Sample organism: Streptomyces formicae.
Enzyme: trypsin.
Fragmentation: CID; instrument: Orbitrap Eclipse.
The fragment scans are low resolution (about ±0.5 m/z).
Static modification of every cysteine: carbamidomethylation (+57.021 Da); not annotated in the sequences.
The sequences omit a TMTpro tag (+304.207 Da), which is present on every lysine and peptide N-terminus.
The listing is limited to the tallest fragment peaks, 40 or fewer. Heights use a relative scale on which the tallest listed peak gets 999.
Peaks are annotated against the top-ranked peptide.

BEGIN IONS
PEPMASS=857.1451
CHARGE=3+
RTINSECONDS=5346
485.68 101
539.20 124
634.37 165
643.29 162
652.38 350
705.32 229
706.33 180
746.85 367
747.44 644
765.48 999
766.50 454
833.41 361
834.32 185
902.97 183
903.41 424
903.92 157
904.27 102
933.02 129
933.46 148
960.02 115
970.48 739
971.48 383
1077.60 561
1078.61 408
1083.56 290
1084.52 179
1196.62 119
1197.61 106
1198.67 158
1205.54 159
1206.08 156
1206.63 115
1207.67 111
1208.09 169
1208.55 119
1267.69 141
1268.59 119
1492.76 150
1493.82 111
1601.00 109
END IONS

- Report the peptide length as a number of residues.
  22 residues long.

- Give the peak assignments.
  y8++ (485.68), b2+ (539.20), b3+ (652.38), y6+ (705.32), y14++ (746.85), b4+ (765.48), b4+ isotope (766.50), y7+ (833.41), y7+ isotope (834.32), y18++ (903.41), b16++ (933.46), y8+ (970.48), y8+ isotope (971.48), b8+ (1077.60), b8+ isotope (1078.61), y9+ (1083.56), y9+ isotope (1084.52), y10+ (1196.62), y10+ isotope (1197.61), y11+ (1267.69), y11+ isotope (1268.59), y14+ (1492.76), y14+ isotope (1493.82)

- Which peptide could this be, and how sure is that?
  SFILPGGTPGAALLHQACTVVR
Reliability: 99%

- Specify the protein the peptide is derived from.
  Corrinoid adenosyltransferase (KY5_5498c, A0A291QG72), residues 115 to 136 (not unique: other genes encoding it, 1).

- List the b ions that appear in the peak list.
  b2, b3, b4, b8 and b16.